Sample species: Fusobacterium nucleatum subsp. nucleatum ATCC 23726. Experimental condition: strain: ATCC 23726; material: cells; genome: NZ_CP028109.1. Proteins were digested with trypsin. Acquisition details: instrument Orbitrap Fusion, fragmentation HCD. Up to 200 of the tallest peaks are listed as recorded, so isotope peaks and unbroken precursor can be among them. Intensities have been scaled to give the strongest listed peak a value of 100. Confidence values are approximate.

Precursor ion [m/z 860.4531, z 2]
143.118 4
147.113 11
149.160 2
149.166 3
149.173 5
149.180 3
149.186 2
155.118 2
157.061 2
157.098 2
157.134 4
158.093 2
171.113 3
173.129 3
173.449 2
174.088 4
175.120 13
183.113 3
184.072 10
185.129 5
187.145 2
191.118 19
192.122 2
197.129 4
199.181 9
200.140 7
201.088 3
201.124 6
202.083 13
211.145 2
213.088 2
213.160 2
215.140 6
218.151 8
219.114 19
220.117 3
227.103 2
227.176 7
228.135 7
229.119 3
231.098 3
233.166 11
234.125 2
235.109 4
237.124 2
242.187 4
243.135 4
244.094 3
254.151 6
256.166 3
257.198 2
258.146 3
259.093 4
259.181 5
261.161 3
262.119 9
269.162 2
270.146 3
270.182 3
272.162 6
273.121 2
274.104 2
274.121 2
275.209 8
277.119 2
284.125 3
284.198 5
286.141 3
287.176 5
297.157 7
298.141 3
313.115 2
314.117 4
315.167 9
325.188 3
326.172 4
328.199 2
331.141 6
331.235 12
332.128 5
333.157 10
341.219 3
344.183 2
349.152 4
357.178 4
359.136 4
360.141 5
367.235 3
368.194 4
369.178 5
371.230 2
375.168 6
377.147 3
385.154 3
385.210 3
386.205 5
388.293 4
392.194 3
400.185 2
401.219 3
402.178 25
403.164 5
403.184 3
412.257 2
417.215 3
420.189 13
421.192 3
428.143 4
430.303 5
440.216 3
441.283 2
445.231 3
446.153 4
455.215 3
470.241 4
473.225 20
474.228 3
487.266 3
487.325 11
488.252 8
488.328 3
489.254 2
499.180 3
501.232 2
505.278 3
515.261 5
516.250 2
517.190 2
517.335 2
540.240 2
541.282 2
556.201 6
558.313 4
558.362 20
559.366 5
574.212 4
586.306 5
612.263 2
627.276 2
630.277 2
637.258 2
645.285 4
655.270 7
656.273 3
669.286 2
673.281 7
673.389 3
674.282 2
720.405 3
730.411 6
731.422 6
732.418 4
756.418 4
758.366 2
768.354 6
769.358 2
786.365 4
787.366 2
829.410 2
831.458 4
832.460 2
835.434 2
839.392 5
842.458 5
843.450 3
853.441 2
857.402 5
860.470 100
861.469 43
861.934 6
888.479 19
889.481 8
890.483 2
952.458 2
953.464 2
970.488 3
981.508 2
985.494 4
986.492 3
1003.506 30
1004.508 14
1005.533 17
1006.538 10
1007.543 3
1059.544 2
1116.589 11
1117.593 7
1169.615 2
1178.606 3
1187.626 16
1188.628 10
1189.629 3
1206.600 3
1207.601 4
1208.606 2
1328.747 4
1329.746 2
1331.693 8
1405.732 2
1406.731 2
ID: AFNSIALN[Deamidated]GTGDAGVLAK
Match probability: 99%
PTMs: deamidation on N8 | Precursor mass error: +4.5 ppm | Bonds covered: 16 of 17 | From protein: Transporter, MotA/TolQ/ExbB proton channel family protein (HMPREF0397_1028, D5RCU3)
Peak assignments: y_1 (147.113), a_2 (191.118), a_2 13C (192.122), y_2-H2O (200.140), y_2-NH3 (201.124), y_2 (218.151), b_2 (219.114), b_2 13C (220.117), int(AGV) (228.135), int(GDA) (244.094), int(SIA-H2O) (254.151), int(GVL) (270.182), int(SIA) (272.162), int(N[Deamidated]GT) (274.104), int(VLA) (284.198), int(LN[Deamidated]G) (286.141), int(NSI-H2O) (297.157), int(NSI) (315.167), int(FNS-H2O) (331.141), y_3 (331.235), b_3 (333.157), int(AGVL) (341.219), int(FNS) (349.152), int(ALN[Deamidated]G) (357.178), int(NSIA) (386.205), a_4 (392.194), b_4-H2O (402.178), b_4-NH3 (403.164), b_4-H2O 13C (403.184), b_4 (420.189), b_4 13C (421.192), y_4 (430.303), y_5 (487.325), y_5 13C (488.328), b_5-H2O (515.261), b_5-NH3 (516.250), y_6 (558.362), y_6 13C (559.366), y_7 (673.389), y_8 (730.411), y_9 (831.458), y_9 13C (832.460), y_10 (888.479), y_10 13C (889.481), y_10 13C2 (890.483), y_11-H2O (985.494), y_11-H2O 13C (986.492), y_11 (1003.506), y_11 13C (1004.508), y_12 (1116.589), y_12 13C (1117.593), y_13-H2O (1169.615), y_13 (1187.626), y_13 13C (1188.628), y_13 13C2 (1189.629)